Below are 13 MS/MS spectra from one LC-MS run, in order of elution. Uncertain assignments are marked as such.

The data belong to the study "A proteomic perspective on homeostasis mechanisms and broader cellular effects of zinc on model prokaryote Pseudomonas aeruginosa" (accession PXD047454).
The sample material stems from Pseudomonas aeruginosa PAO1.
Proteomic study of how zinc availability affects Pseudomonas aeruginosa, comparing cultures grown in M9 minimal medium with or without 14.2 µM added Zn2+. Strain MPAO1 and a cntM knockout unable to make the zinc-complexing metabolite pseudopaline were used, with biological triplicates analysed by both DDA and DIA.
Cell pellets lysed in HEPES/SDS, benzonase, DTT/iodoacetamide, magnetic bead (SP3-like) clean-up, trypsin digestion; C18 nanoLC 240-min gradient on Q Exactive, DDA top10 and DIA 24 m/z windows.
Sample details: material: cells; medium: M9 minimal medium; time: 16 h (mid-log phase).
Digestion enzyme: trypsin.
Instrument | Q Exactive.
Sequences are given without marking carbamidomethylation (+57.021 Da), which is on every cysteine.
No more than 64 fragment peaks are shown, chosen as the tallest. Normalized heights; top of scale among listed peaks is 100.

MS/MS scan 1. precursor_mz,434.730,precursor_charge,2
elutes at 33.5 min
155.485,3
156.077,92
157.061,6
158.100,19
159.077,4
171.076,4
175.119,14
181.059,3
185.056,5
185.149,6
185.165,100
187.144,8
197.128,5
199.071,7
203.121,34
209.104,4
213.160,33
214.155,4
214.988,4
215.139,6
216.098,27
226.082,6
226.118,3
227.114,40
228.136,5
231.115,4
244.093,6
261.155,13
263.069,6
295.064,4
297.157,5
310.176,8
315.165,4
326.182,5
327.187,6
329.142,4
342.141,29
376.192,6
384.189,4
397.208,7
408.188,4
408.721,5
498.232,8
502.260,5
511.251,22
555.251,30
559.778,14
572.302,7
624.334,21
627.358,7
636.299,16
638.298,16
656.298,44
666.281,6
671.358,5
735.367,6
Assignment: VLTGGVDAH (0.99)
Molecular formula: C37H61N11O13
Share of listed intensity explained: 63%
Cleavages seen: 6 of 8
Ions assigned:
155.485,3 "?"
156.077,92 "y1"
157.061,6 "?"
158.100,19 "?"
159.077,4 "internal TG"
171.076,4 "?"
175.119,14 "?"
181.059,3 "?"
185.056,5 "?"
185.149,6 "?"
185.165,100 "a2"
187.144,8 "internal LT-CO"
197.128,5 "internal LT-H2O"
199.071,7 "?"
203.121,34 "?"
209.104,4 "y2-H2O"
213.160,33 "b2"
214.155,4 "?"
214.988,4 "?"
215.139,6 "internal LT"
216.098,27 "internal TGG"
226.082,6 "?"
226.118,3 "?"
227.114,40 "y2"
228.136,5 "?"
231.115,4 "?"
244.093,6 "?"
261.155,13 "?"
263.069,6 "?"
295.064,4 "?"
297.157,5 "?"
310.176,8 "?"
315.165,4 "internal TGGV"
326.182,5 "?"
327.187,6 "?"
329.142,4 "internal GGVD"
342.141,29 "y3"
376.192,6 "y8-H2O++"
384.189,4 "?"
397.208,7 "?"
408.188,4 "?"
408.721,5 "?"
498.232,8 "y5"
502.260,5 "?"
511.251,22 "?"
555.251,30 "y6"
559.778,14 "?"
572.302,7 "?"
624.334,21 "b7-H2O"
627.358,7 "?"
636.299,16 "?"
638.298,16 "y7-H2O"
656.298,44 "y7"
666.281,6 "?"
671.358,5 "?"
735.367,6 "?"

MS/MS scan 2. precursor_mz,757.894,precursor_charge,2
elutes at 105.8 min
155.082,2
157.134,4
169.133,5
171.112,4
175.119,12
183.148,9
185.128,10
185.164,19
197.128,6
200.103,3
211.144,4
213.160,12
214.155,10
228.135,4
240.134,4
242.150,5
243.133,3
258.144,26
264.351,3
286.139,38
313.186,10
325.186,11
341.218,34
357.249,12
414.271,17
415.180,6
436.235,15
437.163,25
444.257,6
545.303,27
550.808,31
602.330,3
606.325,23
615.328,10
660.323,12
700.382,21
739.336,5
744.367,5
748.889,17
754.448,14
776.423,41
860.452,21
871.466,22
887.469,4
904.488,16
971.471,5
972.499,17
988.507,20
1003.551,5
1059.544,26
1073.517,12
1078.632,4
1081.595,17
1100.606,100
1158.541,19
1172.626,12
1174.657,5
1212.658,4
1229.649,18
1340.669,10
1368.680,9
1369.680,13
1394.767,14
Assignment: not identified

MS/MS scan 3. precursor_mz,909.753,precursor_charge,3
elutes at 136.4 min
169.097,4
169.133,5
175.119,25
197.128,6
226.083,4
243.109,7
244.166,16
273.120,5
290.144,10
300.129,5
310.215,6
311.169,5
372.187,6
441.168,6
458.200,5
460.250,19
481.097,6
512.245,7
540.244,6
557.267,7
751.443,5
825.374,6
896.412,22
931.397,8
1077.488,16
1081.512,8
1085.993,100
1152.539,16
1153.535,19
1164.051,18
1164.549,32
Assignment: ASNQGVPVILDEQSDAGQAYSDAVDR with a sodium ion in place of a proton (+21.982 Da); the site is not settled (0.40)
Ions assigned:
169.097,4 "?"
169.133,5 "internal VP-CO"
175.119,25 "y1"
197.128,6 "internal VP"
226.083,4 "?"
243.109,7 "internal NQ"
244.166,16 "?"
273.120,5 "b3"
290.144,10 "y2"
300.129,5 "internal NQG"
310.215,6 "internal PVI"
311.169,5 "?"
372.187,6 "y3-NH3"
441.168,6 "b5-NH3"
458.200,5 "b5"
460.250,19 "y4"
481.097,6 "?"
512.245,7 "?"
540.244,6 "b6-NH3"
557.267,7 "b6"
751.443,5 "?"
825.374,6 "y7"
896.412,22 "y8"
931.397,8 "y17++"
1077.488,16 "y20-NH3++"
1081.512,8 "?"
1085.993,100 "y20++"
1152.539,16 "y11"
1153.535,19 "y11 iso1"
1164.051,18 "y22++"
1164.549,32 "y22++ iso1"

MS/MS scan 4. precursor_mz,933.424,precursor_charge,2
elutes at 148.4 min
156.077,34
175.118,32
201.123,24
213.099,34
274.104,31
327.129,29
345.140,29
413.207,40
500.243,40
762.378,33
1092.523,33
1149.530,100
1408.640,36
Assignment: LSADAMQGACFTISSLGH (0.90)
Molecular formula: C78H124N22O27S2
Share of listed intensity explained: 81%
Cleavages seen: 8 of 17
Ions assigned:
156.077,34 "y1"
175.118,32 "?"
201.123,24 "b2"
213.099,34 "y2"
274.104,31 "internal SAD"
327.129,29 "?"
345.140,29 "internal SADA"
413.207,40 "y4"
500.243,40 "y5"
762.378,33 "?"
1092.523,33 "y10"
1149.530,100 "y11"
1408.640,36 "y13"

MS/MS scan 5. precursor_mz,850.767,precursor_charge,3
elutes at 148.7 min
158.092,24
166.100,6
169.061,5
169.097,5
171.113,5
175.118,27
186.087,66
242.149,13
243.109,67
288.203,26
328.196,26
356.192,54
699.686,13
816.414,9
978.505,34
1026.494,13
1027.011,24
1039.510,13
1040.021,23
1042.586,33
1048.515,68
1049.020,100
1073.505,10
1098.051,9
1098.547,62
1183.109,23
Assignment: NAGLVPAVVYGGDKEPQSVTLELR and a calcium ion in place of two protons (+37.947 Da), position not fixed by the fragments (0.40)
Ions assigned:
158.092,24 "a2"
166.100,6 "?"
169.061,5 "b2-NH3"
169.097,5 "internal PA"
171.113,5 "internal GL"
175.118,27 "y1"
186.087,66 "b2"
242.149,13 "internal AGL"
243.109,67 "b3"
288.203,26 "y2"
328.196,26 "a4"
356.192,54 "b4"
699.686,13 "?"
816.414,9 "?"
978.505,34 "?"
1026.494,13 "?"
1027.011,24 "?"
1039.510,13 "y19-H2O++"
1040.021,23 "y19-H2O++ iso1"
1042.586,33 "y9"
1048.515,68 "y19++"
1049.020,100 "y19++ iso1"
1073.505,10 "?"
1098.051,9 "y20++"
1098.547,62 "?"
1183.109,23 "y22++"

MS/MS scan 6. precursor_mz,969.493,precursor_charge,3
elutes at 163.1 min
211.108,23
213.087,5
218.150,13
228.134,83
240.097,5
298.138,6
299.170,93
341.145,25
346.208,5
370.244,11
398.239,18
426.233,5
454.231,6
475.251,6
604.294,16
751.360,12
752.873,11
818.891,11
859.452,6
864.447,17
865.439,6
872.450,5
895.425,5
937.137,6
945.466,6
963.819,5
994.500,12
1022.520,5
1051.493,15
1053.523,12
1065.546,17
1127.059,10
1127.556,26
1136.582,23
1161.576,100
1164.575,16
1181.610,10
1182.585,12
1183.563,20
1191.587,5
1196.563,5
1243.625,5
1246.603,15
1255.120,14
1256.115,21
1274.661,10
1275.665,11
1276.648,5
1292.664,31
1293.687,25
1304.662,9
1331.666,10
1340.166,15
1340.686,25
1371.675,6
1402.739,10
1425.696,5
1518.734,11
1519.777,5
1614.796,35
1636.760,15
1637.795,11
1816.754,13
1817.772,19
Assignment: VQAVQQFGGNIKPDQLPAELFEEQAK with a sodium ion in place of a proton (+21.982 Da); the site is not settled (0.90)
Ions assigned:
211.108,23 "b2-NH3"
213.087,5 "?"
218.150,13 "y2"
228.134,83 "b2"
240.097,5 "?"
298.138,6 "internal PAE"
299.170,93 "b3"
341.145,25 "?"
346.208,5 "y3"
370.244,11 "a4"
398.239,18 "b4"
426.233,5 "?"
454.231,6 "?"
475.251,6 "y4"
604.294,16 "y5"
751.360,12 "y6"
752.873,11 "b14++"
818.891,11 "y14++"
859.452,6 "?"
864.447,17 "y7"
865.439,6 "?"
872.450,5 "?"
895.425,5 "?"
937.137,6 "?"
945.466,6 "?"
963.819,5 "p-NH3+++"
994.500,12 "?"
1022.520,5 "?"
1051.493,15 "?"
1053.523,12 "y19++"
1065.546,17 "?"
1127.059,10 "y20++"
1127.556,26 "y20++ iso1"
1136.582,23 "?"
1161.576,100 "y10"
1164.575,16 "?"
1181.610,10 "?"
1182.585,12 "y21-NH3++"
1183.563,20 "?"
1191.587,5 "?"
1196.563,5 "?"
1243.625,5 "?"
1246.603,15 "y22-NH3++"
1255.120,14 "y22++"
1256.115,21 "?"
1274.661,10 "y11"
1275.665,11 "y11 iso1"
1276.648,5 "?"
1292.664,31 "?"
1293.687,25 "?"
1304.662,9 "y23++"
1331.666,10 "y24-NH3++"
1340.166,15 "y24++"
1340.686,25 "?"
1371.675,6 "b25-H2O++"
1402.739,10 "?"
1425.696,5 "?"
1518.734,11 "?"
1519.777,5 "?"
1614.796,35 "b15-H2O"
1636.760,15 "y14"
1637.795,11 "?"
1816.754,13 "?"
1817.772,19 "?"

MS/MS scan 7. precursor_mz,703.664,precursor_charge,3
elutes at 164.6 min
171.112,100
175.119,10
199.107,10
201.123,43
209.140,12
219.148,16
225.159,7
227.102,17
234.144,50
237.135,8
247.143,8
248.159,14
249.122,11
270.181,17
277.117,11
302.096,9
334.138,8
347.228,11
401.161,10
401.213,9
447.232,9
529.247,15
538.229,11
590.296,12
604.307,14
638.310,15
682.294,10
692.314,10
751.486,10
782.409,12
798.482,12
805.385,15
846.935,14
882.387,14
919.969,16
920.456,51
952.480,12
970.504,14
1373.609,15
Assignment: VGDEVHVALDAVEDGFGETK and a sodium ion in place of a proton (+21.982 Da), position not fixed by the fragments (0.40)
Ions assigned:
171.112,100 "?"
175.119,10 "?"
199.107,10 "?"
201.123,43 "?"
209.140,12 "?"
219.148,16 "?"
225.159,7 "?"
227.102,17 "?"
234.144,50 "?"
237.135,8 "?"
247.143,8 "?"
248.159,14 "y2"
249.122,11 "?"
270.181,17 "?"
277.117,11 "?"
302.096,9 "?"
334.138,8 "?"
347.228,11 "?"
401.161,10 "b4"
401.213,9 "?"
447.232,9 "?"
529.247,15 "b10++"
538.229,11 "?"
590.296,12 "?"
604.307,14 "?"
638.310,15 "y6"
682.294,10 "?"
692.314,10 "?"
751.486,10 "?"
782.409,12 "?"
798.482,12 "?"
805.385,15 "?"
846.935,14 "?"
882.387,14 "y8"
919.969,16 "?"
920.456,51 "?"
952.480,12 "?"
970.504,14 "?"
1373.609,15 "y13"

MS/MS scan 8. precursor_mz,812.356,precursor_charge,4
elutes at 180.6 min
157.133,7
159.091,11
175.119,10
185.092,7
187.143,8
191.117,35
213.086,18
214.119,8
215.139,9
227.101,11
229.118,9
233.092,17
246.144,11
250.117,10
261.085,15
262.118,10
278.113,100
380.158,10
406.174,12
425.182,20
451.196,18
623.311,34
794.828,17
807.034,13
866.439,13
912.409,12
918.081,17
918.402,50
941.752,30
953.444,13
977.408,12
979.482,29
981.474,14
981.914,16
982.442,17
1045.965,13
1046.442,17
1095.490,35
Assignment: YNFAPDWYVQVGAYEQNPSNLETGNGFK with a calcium ion in place of two protons (+37.947 Da); the site is not settled (0.40)
Ions assigned:
157.133,7 "?"
159.091,11 "imm(W)"
175.119,10 "?"
185.092,7 "?"
187.143,8 "?"
191.117,35 "?"
213.086,18 "?"
214.119,8 "?"
215.139,9 "?"
227.101,11 "?"
229.118,9 "?"
233.092,17 "?"
246.144,11 "?"
250.117,10 "a2"
261.085,15 "b2-NH3"
262.118,10 "?"
278.113,100 "b2"
380.158,10 "?"
406.174,12 "?"
425.182,20 "b3"
451.196,18 "?"
623.311,34 "y6"
794.828,17 "?"
807.034,13 "?"
866.439,13 "?"
912.409,12 "?"
918.081,17 "?"
918.402,50 "?"
941.752,30 "?"
953.444,13 "?"
977.408,12 "?"
979.482,29 "y9"
981.474,14 "?"
981.914,16 "y18++"
982.442,17 "?"
1045.965,13 "y19++"
1046.442,17 "?"
1095.490,35 "y20++"

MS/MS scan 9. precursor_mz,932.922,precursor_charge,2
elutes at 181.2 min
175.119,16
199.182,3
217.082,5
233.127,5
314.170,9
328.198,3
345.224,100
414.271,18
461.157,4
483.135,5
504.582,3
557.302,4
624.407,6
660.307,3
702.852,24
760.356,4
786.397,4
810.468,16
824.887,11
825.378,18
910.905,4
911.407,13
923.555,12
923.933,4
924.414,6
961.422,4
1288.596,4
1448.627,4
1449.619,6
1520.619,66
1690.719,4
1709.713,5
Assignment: no confident match

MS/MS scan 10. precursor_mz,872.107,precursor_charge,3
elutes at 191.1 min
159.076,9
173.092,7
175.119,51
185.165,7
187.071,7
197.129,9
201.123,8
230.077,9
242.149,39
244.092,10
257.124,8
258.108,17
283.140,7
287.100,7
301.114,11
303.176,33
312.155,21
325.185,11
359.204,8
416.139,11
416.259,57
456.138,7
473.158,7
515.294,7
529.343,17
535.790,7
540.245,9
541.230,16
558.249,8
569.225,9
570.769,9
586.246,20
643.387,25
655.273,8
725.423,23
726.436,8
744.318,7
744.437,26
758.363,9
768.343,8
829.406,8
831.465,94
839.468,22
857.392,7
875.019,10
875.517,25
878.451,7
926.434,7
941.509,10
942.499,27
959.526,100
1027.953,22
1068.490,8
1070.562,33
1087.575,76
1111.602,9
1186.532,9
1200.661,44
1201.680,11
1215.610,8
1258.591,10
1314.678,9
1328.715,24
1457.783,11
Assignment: N(deam)ANDGISLAQTAEGALQQSTNILQR (0.80); else NAN(deam)DGISLAQTAEGALQQSTNILQR (0.15)
Ions assigned (first sequence):
159.076,9 "a2"
173.092,7 "internal TA"
175.119,51 "y1"
185.165,7 "?"
187.071,7 "b2"
197.129,9 "?"
201.123,8 "internal IS"
230.077,9 "internal ND"
242.149,39 "internal LQ"
244.092,10 "?"
257.124,8 "internal QQ"
258.108,17 "internal AEG"
283.140,7 "?"
287.100,7 "internal NDG"
301.114,11 "b3"
303.176,33 "y2"
312.155,21 "?"
325.185,11 "?"
359.204,8 "?"
416.139,11 "b4"
416.259,57 "y3"
456.138,7 "b5-NH3"
473.158,7 "b5"
515.294,7 "?"
529.343,17 "y4"
535.790,7 "y9-NH3++"
540.245,9 "?"
541.230,16 "?"
558.249,8 "a6"
569.225,9 "b6-NH3"
570.769,9 "?"
586.246,20 "b6"
643.387,25 "y5"
655.273,8 "b7-H2O"
725.423,23 "?"
726.436,8 "y6-H2O"
744.318,7 "?"
744.437,26 "y6"
758.363,9 "?"
768.343,8 "b8-H2O"
829.406,8 "a9"
831.465,94 "y7"
839.468,22 "?"
857.392,7 "b9"
875.019,10 "?"
875.517,25 "?"
878.451,7 "?"
926.434,7 "?"
941.509,10 "y8-H2O"
942.499,27 "y8-NH3"
959.526,100 "y8"
1027.953,22 "?"
1068.490,8 "b11-H2O"
1070.562,33 "y9-NH3"
1087.575,76 "y9"
1111.602,9 "?"
1186.532,9 "?"
1200.661,44 "y10"
1201.680,11 "?"
1215.610,8 "?"
1258.591,10 "?"
1314.678,9 "?"
1328.715,24 "y12"
1457.783,11 "y13"

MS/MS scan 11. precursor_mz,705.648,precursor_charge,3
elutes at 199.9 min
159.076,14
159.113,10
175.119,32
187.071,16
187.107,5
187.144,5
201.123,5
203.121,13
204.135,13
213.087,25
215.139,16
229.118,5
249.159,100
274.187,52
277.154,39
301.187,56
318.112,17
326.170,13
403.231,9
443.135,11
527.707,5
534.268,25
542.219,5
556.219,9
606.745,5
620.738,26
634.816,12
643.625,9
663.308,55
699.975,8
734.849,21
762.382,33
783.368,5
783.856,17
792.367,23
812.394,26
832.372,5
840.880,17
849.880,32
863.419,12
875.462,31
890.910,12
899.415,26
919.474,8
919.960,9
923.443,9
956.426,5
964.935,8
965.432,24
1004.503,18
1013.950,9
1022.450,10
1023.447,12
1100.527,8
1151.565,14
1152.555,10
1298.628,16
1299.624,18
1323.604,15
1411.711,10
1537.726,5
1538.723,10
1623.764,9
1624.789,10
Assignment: ADMVDDAELLELVEMEVR, carrying a calcium ion in place of two protons (+37.947 Da) at an undetermined site (0.90)
Ions assigned:
159.076,14 "a2"
159.113,10 "?"
175.119,32 "y1"
187.071,16 "b2"
187.107,5 "?"
187.144,5 "?"
201.123,5 "internal VE-CO"
203.121,13 "?"
204.135,13 "?"
213.087,25 "?"
215.139,16 "?"
229.118,5 "internal VE"
249.159,100 "?"
274.187,52 "y2"
277.154,39 "?"
301.187,56 "?"
318.112,17 "b3"
326.170,13 "?"
403.231,9 "y3"
443.135,11 "?"
527.707,5 "?"
534.268,25 "y4"
542.219,5 "?"
556.219,9 "?"
606.745,5 "?"
620.738,26 "?"
634.816,12 "?"
643.625,9 "y16+++"
663.308,55 "y5"
699.975,8 "p-NH3+++"
734.849,21 "y12++"
762.382,33 "y6"
783.368,5 "y13-H2O++"
783.856,17 "y13-NH3++"
792.367,23 "y13++"
812.394,26 "?"
832.372,5 "?"
840.880,17 "y14-H2O++"
849.880,32 "y14++"
863.419,12 "?"
875.462,31 "y7"
890.910,12 "y15-NH3++"
899.415,26 "y15++"
919.474,8 "?"
919.960,9 "?"
923.443,9 "?"
956.426,5 "y16-NH3++"
964.935,8 "y16++"
965.432,24 "?"
1004.503,18 "y8"
1013.950,9 "?"
1022.450,10 "y17++"
1023.447,12 "?"
1100.527,8 "?"
1151.565,14 "?"
1152.555,10 "?"
1298.628,16 "?"
1299.624,18 "?"
1323.604,15 "?"
1411.711,10 "?"
1537.726,5 "?"
1538.723,10 "?"
1623.764,9 "?"
1624.789,10 "?"

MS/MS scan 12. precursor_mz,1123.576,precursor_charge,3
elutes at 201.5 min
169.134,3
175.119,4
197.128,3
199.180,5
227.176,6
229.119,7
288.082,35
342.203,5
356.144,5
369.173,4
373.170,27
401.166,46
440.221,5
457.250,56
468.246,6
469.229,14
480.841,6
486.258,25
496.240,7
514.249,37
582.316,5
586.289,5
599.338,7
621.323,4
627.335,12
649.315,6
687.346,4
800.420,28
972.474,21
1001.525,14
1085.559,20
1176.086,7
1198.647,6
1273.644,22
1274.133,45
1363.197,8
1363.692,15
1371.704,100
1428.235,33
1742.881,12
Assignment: GDDLILPVPVGTTVIDANTQEIIGDLTEPGQR with a sodium ion in place of a proton (+21.982 Da); the site is not settled (0.40)
Ions assigned:
169.134,3 "internal PV-CO"
175.119,4 "y1"
197.128,3 "internal PV"
199.180,5 "internal LI-CO"
227.176,6 "internal LI"
229.119,7 "internal DL"
288.082,35 "b3"
342.203,5 "internal DLI"
356.144,5 "?"
369.173,4 "?"
373.170,27 "a4"
401.166,46 "b4"
440.221,5 "y4-NH3"
457.250,56 "y4"
468.246,6 "?"
469.229,14 "?"
480.841,6 "?"
486.258,25 "a5"
496.240,7 "b5-H2O"
514.249,37 "b5"
582.316,5 "?"
586.289,5 "y5"
599.338,7 "a6"
621.323,4 "?"
627.335,12 "b6"
649.315,6 "?"
687.346,4 "y6"
800.420,28 "y7"
972.474,21 "y9"
1001.525,14 "?"
1085.559,20 "y10"
1176.086,7 "?"
1198.647,6 "y11"
1273.644,22 "y24++"
1274.133,45 "?"
1363.197,8 "y26-NH3++"
1363.692,15 "y26-NH3++ iso1"
1371.704,100 "y26++"
1428.235,33 "y27++"
1742.881,12 "?"

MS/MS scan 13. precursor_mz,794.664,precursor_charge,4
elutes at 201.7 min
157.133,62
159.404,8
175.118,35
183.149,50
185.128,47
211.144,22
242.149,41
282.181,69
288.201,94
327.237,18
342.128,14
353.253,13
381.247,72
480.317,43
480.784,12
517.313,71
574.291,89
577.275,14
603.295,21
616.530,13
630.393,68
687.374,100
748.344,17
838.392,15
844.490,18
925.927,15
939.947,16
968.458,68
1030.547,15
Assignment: AIPIAVVPFGFQGGNVLPEDMSNIIGNDLR and a sodium ion in place of a proton (+21.982 Da), position not fixed by the fragments (0.40)
Ions assigned:
157.133,62 "a2"
159.404,8 "?"
175.118,35 "y1"
183.149,50 "internal IP-CO"
185.128,47 "b2"
211.144,22 "internal IP"
242.149,41 "?"
282.181,69 "b3"
288.201,94 "y2"
327.237,18 "?"
342.128,14 "?"
353.253,13 "?"
381.247,72 "internal PIAV"
480.317,43 "internal PIAVV"
480.784,12 "?"
517.313,71 "?"
574.291,89 "y5"
577.275,14 "internal PFGFQ"
603.295,21 "?"
616.530,13 "?"
630.393,68 "?"
687.374,100 "y6"
748.344,17 "y13++"
838.392,15 "?"
844.490,18 "?"
925.927,15 "?"
939.947,16 "y17++"
968.458,68 "y18++"
1030.547,15 "?"